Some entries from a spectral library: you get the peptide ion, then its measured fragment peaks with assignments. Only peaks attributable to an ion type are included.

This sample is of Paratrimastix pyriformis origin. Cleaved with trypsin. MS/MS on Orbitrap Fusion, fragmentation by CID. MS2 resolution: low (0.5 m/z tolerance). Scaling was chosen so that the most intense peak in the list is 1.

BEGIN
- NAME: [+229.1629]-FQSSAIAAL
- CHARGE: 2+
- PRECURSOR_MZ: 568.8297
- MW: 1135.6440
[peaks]
203.23,0.17 y2
274.27,0.14 y3
387.33,0.06 y4
559.81,1.00 precursor-18^2
750.33,0.20 b5
863.46,0.41 b6
934.55,0.36 b7
1005.63,0.06 b8
END
Estimated probability: 99%